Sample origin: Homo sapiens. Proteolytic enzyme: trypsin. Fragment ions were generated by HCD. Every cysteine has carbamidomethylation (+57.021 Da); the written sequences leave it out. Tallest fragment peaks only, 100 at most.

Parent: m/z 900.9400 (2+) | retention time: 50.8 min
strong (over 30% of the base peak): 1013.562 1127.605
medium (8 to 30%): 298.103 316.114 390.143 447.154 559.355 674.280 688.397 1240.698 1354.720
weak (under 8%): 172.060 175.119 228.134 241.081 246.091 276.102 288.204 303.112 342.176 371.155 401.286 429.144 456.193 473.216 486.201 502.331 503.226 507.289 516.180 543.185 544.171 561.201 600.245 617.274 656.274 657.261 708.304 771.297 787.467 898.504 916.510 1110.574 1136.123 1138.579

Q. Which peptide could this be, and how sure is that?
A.
1. [Acetyl]-ESGMNLNPEVEGTLIR	high

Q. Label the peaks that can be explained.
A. 1013.562 (y9), 1127.605 (y10), 316.114 (b3), 674.280 (b6), 298.103 (b3-18), 390.143 (SGMN internal), 688.397 (y6), 559.355 (y5), 1354.720 (y12), 1240.698 (y11), 447.154 (b4), 787.467 (y7), 561.201 (b5), 175.119 (y1), 543.185 (b5-18), 1110.574 (y10-17), 172.060 (b1), 228.134 (NL internal), 246.091 (MN internal), 401.286 (y3), 303.112 (GMN internal), 342.176 (NLN internal), 771.297 (b7-17), 916.510 (y8), 429.144 (b4-18), 507.289 (y9^2), 241.081 (b2-18), 276.102 (SGM internal), 898.504 (y8-18), 502.331 (y4), 657.261 (b6-17), 288.204 (y2), 656.274 (b6-18), 473.216 (MNLN internal), 544.171 (b5-17)

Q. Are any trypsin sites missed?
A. None.

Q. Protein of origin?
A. Ribosome-recycling factor, mitochondrial (MRRF, Q96E11), residues 164 to 179.

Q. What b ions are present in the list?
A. b1, b3, b4, b5 and b6.